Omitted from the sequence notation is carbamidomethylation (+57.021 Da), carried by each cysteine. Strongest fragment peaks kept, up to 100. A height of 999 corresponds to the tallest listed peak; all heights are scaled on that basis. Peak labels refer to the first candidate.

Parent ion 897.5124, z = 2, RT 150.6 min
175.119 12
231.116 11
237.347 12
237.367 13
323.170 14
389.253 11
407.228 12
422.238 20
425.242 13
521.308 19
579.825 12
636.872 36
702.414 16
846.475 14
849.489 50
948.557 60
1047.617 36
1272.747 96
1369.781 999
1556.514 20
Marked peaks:
m/z 175.119: y1
m/z 323.170: internal PPQ
m/z 389.253: y3
m/z 407.228: b4-18
m/z 425.242: b4
m/z 521.308: internal PPQVV
m/z 579.825: y10-17(2+)
m/z 636.872: y11(2+)
m/z 702.414: y6
m/z 846.475: b8
m/z 849.489: y7
m/z 948.557: y8
m/z 1047.617: y9
m/z 1272.747: y11
m/z 1369.781: y12
Best match: [Gln->pyro-Glu]-QLSLPPQVVFEAILTR
Conf.: near certain, 99%
Not ruled out: none in contention
Precursor error: +0.9 ppm
Share of listed intensity explained: 95%
Bonds covered: 8 of 15
Neutral mass: 1793.010 Da
Order not fixed by the main ion series: Q1-L4, P6-Q7, E11-I13, L14-T15

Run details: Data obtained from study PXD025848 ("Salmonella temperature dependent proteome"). Sample organism: Salmonella enterica subsp. enterica serovar Typhimurium str. 14028S. Sample conditions: strain: 14028s (NCTC 12023); genotype: wild type; material: whole cell lysate; treatment: growth temperature 20 °C; medium: LB medium. Proteolysis was carried out with trypsin. Instrument: Q Exactive.